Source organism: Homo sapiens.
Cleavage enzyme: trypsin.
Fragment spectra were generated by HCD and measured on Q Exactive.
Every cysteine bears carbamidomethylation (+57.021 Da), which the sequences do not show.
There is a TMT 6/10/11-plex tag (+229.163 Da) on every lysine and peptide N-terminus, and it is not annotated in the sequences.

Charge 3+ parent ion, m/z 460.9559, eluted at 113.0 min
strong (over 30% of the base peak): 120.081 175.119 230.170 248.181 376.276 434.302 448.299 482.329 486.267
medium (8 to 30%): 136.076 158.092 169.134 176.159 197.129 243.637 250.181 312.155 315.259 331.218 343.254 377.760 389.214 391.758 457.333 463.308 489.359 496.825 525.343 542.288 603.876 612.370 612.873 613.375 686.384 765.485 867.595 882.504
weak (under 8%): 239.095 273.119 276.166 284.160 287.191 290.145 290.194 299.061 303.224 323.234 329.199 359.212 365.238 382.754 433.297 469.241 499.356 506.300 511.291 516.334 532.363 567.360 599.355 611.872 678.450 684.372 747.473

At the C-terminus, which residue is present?
Arginine, i.e. R.

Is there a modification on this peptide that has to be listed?
Modifications to report: none.

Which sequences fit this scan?
1) IRPVSLPVDR | 99%

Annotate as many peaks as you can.
158.09 y(1)-NH3+ | 169.13 PV-CO internal | 175.12 y(1)+ | 197.13 PV internal | 230.17 whole tag | 243.64 y(4)++ | 250.18 b(2)++ | 273.12 y(2)-NH3+ | 284.16 PVS internal | 290.15 y(2)+ | 290.19 b(3)-NH3++ | 312.16 PVD internal | 315.26 a(1)+ | 343.25 b(1)+ | 382.75 b(5)-H2O++ | 389.21 y(3)+ | 391.76 b(5)++ | 448.30 b(6)++ | 469.24 y(4)-NH3+ | 482.33 b(2)-NH3+ | 486.27 y(4)+ | 496.83 b(7)++ | 499.36 b(2)+ | 511.29 y(9)-NH3++ | 599.36 y(5)+ | 603.88 b(9)++ | 678.45 b(4)-NH3+ | 686.38 y(6)+ | 765.49 b(5)-NH3+ | 882.50 y(8)+

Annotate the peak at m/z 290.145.
m/z 290.145 represents y(2)+, namely the last 2 residues (DR), charge 1+.

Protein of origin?
Rho GTPase-activating protein 29 (ARHGAP29, Q52LW3), residues 1015 to 1024.

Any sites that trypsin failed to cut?
None were missed.

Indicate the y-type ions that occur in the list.
y1, y2, y3, y4, y5, y6 and y8.